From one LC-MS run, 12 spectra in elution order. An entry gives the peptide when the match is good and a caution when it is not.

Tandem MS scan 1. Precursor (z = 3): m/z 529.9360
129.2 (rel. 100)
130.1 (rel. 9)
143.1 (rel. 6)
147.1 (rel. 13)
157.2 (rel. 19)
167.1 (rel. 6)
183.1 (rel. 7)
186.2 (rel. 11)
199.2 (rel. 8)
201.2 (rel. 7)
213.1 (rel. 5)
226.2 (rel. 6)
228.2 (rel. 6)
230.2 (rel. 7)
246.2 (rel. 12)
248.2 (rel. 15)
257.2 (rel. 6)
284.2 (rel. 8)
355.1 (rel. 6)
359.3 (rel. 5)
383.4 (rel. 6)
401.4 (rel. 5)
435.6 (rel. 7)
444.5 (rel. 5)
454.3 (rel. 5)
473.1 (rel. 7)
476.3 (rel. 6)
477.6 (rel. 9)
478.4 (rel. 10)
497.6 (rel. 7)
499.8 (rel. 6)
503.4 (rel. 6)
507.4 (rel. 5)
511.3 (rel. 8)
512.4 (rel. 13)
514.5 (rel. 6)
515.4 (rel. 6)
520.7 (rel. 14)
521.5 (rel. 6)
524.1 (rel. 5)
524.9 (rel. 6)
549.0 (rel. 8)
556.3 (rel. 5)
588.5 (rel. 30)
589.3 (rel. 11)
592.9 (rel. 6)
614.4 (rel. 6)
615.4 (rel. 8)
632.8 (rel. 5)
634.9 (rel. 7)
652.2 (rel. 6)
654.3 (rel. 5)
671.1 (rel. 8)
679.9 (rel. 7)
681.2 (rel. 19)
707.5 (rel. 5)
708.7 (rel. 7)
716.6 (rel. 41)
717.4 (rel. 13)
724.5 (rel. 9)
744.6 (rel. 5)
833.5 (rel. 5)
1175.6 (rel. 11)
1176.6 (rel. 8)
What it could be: not identified

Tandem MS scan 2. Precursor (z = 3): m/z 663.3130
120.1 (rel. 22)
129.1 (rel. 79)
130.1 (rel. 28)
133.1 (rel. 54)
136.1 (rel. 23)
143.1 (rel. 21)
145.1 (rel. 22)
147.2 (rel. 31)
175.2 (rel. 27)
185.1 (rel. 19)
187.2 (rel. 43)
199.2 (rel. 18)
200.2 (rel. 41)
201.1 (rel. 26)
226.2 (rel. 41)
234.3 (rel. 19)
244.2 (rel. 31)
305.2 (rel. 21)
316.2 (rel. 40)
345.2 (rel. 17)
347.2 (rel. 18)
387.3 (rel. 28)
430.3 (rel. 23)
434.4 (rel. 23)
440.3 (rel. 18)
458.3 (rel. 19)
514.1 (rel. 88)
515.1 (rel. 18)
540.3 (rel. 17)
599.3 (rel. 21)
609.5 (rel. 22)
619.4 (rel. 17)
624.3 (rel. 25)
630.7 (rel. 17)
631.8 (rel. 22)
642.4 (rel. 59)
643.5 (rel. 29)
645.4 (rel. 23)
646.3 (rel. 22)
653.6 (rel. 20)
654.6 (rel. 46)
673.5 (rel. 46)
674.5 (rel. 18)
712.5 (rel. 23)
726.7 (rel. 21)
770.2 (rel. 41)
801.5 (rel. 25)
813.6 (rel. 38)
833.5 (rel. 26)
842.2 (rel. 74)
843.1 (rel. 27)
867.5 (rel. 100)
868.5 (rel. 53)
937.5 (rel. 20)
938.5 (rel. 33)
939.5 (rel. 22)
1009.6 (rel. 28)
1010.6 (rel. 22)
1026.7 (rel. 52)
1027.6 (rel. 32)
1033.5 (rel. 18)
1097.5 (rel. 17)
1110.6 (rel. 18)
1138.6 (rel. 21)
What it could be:
#1 SGC(cam)GSSFYDPKKPNDLSK as its M+1 isotope - very strong
Labelled peaks:
* 514.1 = y9²⁺
* 129.1 = y1-H2O
* 842.2 = y15²⁺
* 1026.7 = y9
* 673.5 = y6
* 770.2 = y13²⁺
* 813.6 = y14²⁺
* 1027.6 = y9 M+1
* 147.2 = y1
* 801.5 = y7
* 136.1 = imm. Y
* 145.1 = b2
* 120.1 = imm. F
* 726.7 = y12²⁺
* 305.2 = b3
* 234.3 = y2
* 674.5 = y6 M+1
* 347.2 = y3

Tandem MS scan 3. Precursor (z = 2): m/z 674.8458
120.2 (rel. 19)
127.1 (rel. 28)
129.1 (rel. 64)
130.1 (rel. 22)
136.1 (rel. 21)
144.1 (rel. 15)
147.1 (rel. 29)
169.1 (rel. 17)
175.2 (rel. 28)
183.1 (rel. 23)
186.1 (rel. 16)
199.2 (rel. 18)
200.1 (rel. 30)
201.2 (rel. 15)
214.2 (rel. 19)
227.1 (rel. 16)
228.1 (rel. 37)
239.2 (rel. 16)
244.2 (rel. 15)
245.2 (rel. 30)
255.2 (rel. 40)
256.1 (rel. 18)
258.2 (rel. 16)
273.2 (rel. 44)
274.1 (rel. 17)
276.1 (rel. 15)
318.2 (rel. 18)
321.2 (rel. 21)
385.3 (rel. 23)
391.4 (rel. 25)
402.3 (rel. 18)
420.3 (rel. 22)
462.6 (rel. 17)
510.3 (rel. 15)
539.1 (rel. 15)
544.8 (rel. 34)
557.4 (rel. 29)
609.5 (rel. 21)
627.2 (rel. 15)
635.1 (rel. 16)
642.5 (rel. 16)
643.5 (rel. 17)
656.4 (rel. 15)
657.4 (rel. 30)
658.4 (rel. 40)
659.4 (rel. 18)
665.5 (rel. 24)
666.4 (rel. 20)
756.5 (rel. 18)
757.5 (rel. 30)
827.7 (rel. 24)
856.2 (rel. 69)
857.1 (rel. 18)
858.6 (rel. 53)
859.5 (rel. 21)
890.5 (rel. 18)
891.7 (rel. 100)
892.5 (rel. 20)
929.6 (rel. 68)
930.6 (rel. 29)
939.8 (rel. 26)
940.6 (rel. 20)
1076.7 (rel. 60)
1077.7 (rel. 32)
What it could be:
#1 (cam)-NTFATVTHVSSK - weak
Labelled peaks:
* 929.6 = y9
* 129.1 = y1-H2O
* 1076.7 = y10
* 858.6 = y8
* 273.2 = b2
* 255.2 = b2-H2O
* 658.4 = y6
* 1077.7 = y10 M+1
* 757.5 = y7
* 245.2 = a2
* 930.6 = y9 M+1
* 557.4 = y5
* 147.1 = y1
* 420.3 = b3 or y4
* 321.2 = y3
* 859.5 = y8 M+1
* 120.2 = imm. F
* 659.4 = y6 M+1
* 402.3 = b3-H2O or y4-H2O
* 144.1 = a1

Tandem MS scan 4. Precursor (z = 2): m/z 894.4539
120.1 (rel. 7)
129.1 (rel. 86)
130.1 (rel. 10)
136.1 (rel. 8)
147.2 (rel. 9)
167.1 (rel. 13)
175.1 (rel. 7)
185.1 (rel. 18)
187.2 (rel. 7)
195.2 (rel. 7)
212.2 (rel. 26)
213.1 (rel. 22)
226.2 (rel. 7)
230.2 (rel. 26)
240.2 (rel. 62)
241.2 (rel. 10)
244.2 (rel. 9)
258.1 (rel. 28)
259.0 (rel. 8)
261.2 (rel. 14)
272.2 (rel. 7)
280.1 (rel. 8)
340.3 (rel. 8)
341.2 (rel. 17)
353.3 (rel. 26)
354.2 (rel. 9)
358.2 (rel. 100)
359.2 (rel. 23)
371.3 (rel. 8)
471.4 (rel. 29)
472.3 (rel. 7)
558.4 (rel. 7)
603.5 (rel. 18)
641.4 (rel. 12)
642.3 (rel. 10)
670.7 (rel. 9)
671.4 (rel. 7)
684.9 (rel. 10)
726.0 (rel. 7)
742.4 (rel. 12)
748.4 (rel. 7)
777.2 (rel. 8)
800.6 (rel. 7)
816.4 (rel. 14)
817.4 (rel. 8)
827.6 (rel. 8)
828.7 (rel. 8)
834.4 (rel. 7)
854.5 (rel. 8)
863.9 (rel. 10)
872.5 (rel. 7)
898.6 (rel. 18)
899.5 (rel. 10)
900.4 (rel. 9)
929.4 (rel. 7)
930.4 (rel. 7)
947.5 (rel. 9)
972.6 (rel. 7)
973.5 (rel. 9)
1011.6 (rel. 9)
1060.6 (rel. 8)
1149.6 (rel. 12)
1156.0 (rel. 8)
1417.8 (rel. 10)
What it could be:
#1 (cam)-VTLSNDETETGIIPNK - moderate
Labelled peaks:
* 358.2 = y3
* 129.1 = a1
* 240.2 = b2-H2O
* 471.4 = y4
* 258.1 = b2
* 353.3 = b3-H2O
* 230.2 = a2
* 359.2 = y3 M+1
* 341.2 = y3-NH3
* 816.4 = b7
* 261.2 = y2
* 641.4 = y6
* 742.4 = y7
* 1417.8 = y13
* 147.2 = y1
* 244.2 = y2-NH3
* 354.2 = b3-H2O M+1
* 817.4 = b7 M+1
* 371.3 = b3
* 854.5 = y8-NH3
* 472.3 = y4 M+1
* 972.6 = y9

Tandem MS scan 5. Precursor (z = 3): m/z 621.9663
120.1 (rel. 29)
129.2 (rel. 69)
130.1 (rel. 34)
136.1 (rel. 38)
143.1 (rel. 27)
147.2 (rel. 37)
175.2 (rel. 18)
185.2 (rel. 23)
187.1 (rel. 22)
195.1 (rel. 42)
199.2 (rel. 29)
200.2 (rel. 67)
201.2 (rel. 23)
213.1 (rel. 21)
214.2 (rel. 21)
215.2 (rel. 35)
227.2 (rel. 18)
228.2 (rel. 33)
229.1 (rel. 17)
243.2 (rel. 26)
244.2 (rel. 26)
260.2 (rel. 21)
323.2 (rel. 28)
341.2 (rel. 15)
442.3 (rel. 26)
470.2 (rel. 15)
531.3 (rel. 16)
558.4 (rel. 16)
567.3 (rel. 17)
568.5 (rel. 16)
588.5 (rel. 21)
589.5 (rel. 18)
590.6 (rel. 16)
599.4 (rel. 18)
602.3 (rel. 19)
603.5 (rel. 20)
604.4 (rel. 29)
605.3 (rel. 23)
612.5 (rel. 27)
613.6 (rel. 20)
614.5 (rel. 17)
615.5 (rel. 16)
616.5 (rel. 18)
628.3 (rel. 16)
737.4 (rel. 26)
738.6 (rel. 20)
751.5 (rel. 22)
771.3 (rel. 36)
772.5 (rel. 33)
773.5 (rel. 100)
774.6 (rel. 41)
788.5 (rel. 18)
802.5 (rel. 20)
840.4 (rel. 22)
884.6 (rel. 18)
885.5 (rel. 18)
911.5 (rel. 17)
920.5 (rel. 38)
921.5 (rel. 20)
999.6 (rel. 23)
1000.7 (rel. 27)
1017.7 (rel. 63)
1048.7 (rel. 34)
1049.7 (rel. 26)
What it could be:
#1 DAGH(cam)EFGPGTSYGSALIK - weak
#2 (cam)-DAGHEFGPGTSYGSALIK - very weak
#3 DAGHE(cam)FGPGTSYGSALIK - very weak
Same sequence; the site is what is uncertain.
Labelled peaks for the leading candidate:
* 129.2 = y1-H2O
* 136.1 = imm. Y
* 147.2 = y1
* 771.3 = b7
* 120.1 = imm. F
* 243.2 = y2-NH3
* 737.4 = b15-H2O²⁺
* 751.5 = y7
* 187.1 = b2
* 260.2 = y2
* 588.5 = y6
* 531.3 = y5
* 470.2 = y9²⁺

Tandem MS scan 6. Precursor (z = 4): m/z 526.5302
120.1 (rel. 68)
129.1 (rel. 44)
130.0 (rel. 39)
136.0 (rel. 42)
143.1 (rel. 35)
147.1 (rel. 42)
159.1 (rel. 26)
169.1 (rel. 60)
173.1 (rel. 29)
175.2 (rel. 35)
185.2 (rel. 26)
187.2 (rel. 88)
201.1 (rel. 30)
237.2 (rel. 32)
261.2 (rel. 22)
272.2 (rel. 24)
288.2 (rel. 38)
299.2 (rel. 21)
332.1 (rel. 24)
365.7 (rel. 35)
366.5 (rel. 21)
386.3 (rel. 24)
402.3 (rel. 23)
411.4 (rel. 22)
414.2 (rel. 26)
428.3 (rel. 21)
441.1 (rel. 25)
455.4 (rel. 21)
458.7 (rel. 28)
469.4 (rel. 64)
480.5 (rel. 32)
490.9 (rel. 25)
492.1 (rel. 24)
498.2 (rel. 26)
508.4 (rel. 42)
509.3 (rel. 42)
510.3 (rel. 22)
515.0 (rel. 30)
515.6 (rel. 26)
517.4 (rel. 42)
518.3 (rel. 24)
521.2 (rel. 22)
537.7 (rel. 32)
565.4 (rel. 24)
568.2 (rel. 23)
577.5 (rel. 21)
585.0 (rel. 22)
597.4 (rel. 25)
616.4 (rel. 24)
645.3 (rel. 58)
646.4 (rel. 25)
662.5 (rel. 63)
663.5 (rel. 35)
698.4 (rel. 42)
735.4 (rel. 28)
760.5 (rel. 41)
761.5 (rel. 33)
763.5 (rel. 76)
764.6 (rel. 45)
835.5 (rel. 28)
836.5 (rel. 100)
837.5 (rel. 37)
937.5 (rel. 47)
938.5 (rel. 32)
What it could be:
#1 STGRDQIASLANQYSHILK as its M+1 isotope - very strong
Labelled peaks:
* 645.3 = b6
* 129.1 = y1-H2O
* 517.4 = b5
* 136.0 = imm. Y
* 147.1 = y1
* 760.5 = y6
* 537.7 = y9²⁺
* 458.7 = b9²⁺
* 515.6 = b10²⁺
* 646.4 = b6 M+1
* 597.4 = y5
* 402.3 = b4
* 585.0 = y10-H2O²⁺
* 299.2 = y5²⁺
* 577.5 = b16³⁺

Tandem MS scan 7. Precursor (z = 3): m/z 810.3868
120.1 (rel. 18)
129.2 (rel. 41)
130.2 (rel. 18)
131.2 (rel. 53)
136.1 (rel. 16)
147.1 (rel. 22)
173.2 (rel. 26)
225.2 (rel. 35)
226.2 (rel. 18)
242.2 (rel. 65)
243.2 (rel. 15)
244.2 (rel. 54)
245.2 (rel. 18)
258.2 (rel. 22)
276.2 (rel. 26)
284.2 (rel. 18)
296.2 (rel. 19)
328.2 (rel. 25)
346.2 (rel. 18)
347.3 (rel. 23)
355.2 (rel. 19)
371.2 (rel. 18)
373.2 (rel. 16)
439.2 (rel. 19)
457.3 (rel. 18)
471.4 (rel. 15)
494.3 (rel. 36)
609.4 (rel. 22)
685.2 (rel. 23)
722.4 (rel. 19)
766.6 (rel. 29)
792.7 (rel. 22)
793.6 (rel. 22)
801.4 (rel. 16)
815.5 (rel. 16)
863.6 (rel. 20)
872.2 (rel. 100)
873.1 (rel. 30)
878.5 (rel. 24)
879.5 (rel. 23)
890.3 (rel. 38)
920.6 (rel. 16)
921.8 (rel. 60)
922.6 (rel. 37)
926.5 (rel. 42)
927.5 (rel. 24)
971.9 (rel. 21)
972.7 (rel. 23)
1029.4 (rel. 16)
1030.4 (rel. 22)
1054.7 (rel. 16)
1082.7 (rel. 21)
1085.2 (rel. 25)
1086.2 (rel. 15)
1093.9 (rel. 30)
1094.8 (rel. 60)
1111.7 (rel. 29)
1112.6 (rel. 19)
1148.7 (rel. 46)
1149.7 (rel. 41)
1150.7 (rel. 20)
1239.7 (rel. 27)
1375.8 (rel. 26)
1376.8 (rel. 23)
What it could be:
#1 LQEDTVGTSEEGAGKGFLDFAEK as its M+1 isotope - very strong
Labelled peaks:
* 872.2 = y17²⁺
* 242.2 = b2
* 921.8 = y18²⁺
* 926.5 = y8
* 129.2 = y1-H2O
* 494.3 = y4
* 225.2 = b2-NH3
* 1093.9 = y21²⁺
* 1111.7 = y10
* 1239.7 = y12
* 276.2 = y2
* 1085.2 = y21-H2O²⁺
* 927.5 = y8 M+1
* 347.3 = y3
* 685.2 = y13²⁺
* 147.1 = y1
* 258.2 = y2-H2O
* 609.4 = y5
* 971.9 = y19²⁺
* 722.4 = y6
* 1112.6 = y10 M+1
* 371.2 = b3
* 120.1 = imm. F
* 1029.4 = y20²⁺
* 1054.7 = y9

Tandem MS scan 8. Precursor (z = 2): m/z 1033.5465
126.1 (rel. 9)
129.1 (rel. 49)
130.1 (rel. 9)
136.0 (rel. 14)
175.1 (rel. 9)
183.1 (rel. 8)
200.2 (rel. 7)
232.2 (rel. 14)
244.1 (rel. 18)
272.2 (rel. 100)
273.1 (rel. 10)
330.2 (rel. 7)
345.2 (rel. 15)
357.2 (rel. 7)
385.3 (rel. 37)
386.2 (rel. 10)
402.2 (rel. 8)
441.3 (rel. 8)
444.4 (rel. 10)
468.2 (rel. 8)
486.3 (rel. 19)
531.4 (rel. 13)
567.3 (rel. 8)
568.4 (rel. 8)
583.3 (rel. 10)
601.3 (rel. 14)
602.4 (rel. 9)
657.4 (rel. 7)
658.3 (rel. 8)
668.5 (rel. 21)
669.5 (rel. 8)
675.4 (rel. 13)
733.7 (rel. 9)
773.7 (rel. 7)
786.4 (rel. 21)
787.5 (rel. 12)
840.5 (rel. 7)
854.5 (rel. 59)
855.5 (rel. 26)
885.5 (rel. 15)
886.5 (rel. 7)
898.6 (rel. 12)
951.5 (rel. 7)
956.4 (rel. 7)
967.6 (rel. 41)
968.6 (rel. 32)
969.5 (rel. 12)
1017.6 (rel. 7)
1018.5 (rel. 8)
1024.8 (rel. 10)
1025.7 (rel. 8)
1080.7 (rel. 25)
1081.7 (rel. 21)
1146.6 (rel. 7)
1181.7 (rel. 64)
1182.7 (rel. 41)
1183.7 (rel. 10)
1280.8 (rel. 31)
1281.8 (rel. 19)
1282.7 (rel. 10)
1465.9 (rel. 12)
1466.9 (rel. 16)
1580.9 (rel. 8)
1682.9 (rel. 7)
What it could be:
#1 (cam)-VDITDGQVTLLGEHSVIGR - moderate
Labelled peaks:
* 272.2 = b2
* 1181.7 = y11
* 854.5 = y8
* 129.1 = a1
* 1182.7 = y11 M+1
* 967.6 = y9
* 385.3 = b3
* 968.6 = y9 M+1
* 1280.8 = y12
* 855.5 = y8 M+1
* 1080.7 = y10
* 668.5 = y6
* 786.4 = b7
* 1081.7 = y10 M+1
* 1281.8 = y12 M+1
* 486.3 = b4
* 244.1 = a2
* 345.2 = y3
* 885.5 = b8
* 232.2 = y2
* 601.3 = b5
* 531.4 = y5
* 1465.9 = y14
* 787.5 = b7 M+1
* 386.2 = b3 M+1
* 444.4 = y4
* 1024.8 = precursor-H2O²⁺
* 583.3 = b5-H2O
* 175.1 = y1
* 733.7 = y14²⁺
* 658.3 = b6
* 669.5 = y6 M+1
* 468.2 = b4-H2O
* 1580.9 = y15
* 886.5 = b8 M+1
* 357.2 = a3

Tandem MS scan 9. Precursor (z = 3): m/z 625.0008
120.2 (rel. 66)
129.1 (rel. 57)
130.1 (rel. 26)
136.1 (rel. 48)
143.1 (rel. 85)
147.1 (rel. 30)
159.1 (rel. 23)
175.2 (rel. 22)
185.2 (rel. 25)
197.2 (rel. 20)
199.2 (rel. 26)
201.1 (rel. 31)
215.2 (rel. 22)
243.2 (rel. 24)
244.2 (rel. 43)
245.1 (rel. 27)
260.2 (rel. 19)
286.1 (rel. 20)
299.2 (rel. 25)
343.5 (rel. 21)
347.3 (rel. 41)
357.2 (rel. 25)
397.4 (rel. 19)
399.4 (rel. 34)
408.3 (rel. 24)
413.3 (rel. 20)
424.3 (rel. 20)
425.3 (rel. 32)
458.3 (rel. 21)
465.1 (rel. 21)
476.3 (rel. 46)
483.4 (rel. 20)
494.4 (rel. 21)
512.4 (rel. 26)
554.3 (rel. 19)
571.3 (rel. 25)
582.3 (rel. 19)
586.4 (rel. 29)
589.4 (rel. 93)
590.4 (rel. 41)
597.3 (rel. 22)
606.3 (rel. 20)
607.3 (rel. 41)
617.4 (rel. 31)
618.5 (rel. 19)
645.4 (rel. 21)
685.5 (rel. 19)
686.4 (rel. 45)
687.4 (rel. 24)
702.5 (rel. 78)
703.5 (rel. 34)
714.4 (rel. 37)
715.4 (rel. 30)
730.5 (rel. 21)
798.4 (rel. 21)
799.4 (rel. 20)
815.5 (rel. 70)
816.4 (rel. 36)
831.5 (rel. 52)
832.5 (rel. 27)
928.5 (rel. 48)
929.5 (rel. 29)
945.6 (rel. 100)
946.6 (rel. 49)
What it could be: no reliable match

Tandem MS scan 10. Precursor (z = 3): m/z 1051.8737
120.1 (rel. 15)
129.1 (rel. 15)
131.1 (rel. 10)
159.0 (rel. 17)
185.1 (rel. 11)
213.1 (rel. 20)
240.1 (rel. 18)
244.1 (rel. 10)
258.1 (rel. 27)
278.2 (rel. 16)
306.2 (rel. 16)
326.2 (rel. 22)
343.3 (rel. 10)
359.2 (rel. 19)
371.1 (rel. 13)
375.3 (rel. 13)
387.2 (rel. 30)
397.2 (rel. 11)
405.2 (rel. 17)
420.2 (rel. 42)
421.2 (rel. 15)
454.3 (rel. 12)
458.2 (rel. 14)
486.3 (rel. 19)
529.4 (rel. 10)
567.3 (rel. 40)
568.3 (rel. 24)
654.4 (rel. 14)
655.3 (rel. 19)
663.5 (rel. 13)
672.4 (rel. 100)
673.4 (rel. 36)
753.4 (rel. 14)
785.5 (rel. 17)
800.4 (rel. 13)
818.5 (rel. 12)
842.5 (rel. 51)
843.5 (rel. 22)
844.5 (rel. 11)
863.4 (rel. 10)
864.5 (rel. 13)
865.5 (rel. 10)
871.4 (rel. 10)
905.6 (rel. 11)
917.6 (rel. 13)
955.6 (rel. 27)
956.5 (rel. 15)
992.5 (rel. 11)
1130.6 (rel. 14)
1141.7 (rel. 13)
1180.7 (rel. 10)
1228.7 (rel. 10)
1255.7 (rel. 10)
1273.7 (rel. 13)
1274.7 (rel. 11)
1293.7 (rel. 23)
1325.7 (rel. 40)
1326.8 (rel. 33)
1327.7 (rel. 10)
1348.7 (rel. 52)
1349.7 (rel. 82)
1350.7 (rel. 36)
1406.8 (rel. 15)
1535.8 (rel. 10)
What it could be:
#1 EQFVQWVDKLPDIQTPSWLGLPNNAEK as its M+1 isotope - strong
Labelled peaks:
* 672.4 = y6
* 842.5 = y8
* 1325.7 = y12
* 673.4 = y6 M+1
* 1326.8 = y12 M+1
* 387.2 = b3-H2O
* 258.1 = b2
* 955.6 = y9
* 843.5 = y8 M+1
* 655.3 = y6-NH3
* 486.3 = b4-H2O
* 240.1 = b2-H2O
* 785.5 = y7
* 405.2 = b3
* 159.0 = imm. W
* 129.1 = y1-H2O
* 120.1 = imm. F
* 956.5 = y9 M+1
* 654.4 = y6-H2O
* 663.5 = y12²⁺
* 1273.7 = b10
* 917.6 = b7
* 1141.7 = y10
* 818.5 = b6
* 1274.7 = b10 M+1
* 905.6 = b15-H2O²⁺
* 1255.7 = b10-H2O
* 1228.7 = y11

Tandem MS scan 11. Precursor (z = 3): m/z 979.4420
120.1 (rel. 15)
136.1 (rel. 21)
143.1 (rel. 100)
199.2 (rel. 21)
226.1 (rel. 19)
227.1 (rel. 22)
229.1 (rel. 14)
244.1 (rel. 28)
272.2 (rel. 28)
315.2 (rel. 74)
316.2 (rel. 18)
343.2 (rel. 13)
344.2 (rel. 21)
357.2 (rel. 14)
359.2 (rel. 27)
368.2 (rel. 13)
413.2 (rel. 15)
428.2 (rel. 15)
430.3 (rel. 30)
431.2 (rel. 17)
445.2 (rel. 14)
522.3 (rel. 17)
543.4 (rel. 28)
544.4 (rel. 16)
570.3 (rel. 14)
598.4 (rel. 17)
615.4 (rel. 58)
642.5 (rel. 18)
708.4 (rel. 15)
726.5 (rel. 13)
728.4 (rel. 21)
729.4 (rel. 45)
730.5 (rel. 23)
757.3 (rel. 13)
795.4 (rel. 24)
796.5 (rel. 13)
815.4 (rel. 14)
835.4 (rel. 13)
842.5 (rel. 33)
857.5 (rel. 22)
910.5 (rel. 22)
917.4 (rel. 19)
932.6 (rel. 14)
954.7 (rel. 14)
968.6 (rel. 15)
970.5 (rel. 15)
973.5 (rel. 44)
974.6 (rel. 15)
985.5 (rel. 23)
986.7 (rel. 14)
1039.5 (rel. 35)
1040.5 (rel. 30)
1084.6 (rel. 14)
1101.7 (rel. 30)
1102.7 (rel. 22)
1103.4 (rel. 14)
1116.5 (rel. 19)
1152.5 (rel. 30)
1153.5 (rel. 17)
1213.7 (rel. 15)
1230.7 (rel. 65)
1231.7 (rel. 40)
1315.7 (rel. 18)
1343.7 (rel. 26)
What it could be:
#1 EADDIQYEAQLDQTYIEDSADLFSR as its M+1 isotope - very strong
Labelled peaks:
* 973.5 = precursor-H2O³⁺
* 1039.5 = y9
* 1152.5 = y10
* 244.1 = y2-H2O
* 795.4 = y7
* 910.5 = y8
* 136.1 = imm. Y
* 1315.7 = y11
* 1153.5 = y10 M+1
* 522.3 = y4
* 120.1 = imm. F
* 708.4 = y6
* 413.2 = b4-H2O
* 796.5 = y7 M+1
* 835.4 = b7

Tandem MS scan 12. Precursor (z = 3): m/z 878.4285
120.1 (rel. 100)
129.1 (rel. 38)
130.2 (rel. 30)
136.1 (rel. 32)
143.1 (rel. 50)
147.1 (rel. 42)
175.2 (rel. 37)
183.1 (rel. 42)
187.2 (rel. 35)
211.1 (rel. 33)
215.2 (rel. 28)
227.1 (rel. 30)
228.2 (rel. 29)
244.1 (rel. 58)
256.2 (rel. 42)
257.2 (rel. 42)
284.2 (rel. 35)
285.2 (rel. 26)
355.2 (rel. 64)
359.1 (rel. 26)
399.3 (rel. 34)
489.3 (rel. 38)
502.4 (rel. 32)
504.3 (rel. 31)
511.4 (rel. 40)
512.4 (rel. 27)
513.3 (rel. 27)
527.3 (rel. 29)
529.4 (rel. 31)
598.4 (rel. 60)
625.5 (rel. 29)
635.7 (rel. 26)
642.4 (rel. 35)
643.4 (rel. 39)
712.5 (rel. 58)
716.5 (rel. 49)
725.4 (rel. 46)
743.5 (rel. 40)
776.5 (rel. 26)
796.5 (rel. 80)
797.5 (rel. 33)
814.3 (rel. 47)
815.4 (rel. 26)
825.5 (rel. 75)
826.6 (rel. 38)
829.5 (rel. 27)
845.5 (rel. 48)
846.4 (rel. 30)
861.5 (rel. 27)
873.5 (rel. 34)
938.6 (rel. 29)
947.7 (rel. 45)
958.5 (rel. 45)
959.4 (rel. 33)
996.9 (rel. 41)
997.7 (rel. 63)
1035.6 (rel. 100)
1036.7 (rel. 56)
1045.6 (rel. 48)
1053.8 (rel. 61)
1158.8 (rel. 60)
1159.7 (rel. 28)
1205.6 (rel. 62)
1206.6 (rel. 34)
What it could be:
#1 (cam)-IIDQDTAPEQFIC(cam)SLENINDLK - moderate
Labelled peaks:
* 120.1 = imm. F
* 1205.6 = y10
* 143.1 = a1
* 716.5 = y6
* 1045.6 = y9
* 845.5 = y7
* 814.3 = b7
* 958.5 = y8
* 147.1 = y1
* 256.2 = a2
* 996.9 = y17²⁺
* 743.5 = b6
* 129.1 = y1-H2O
* 489.3 = y4
* 642.4 = b5
* 284.2 = b2
* 1206.6 = y10 M+1
* 399.3 = b3
* 846.4 = y7 M+1
* 527.3 = b4
* 829.5 = b14-H2O²⁺
* 815.4 = b7 M+1

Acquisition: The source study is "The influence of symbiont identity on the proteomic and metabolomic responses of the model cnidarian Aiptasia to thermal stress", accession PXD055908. Derived from Exaiptasia diaphana. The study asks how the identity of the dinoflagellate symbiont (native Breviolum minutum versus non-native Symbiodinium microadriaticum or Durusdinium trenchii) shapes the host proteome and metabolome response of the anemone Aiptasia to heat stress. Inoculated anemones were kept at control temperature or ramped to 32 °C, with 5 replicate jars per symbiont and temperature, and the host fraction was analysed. Conditions of this sample: material: host tissue fraction (symbionts removed). Proteins were cut into peptides with trypsin. MS2 spectra: HCD, acquired on Orbitrap Fusion Lumos. Expect fragment mass errors of up to 0.5 m/z.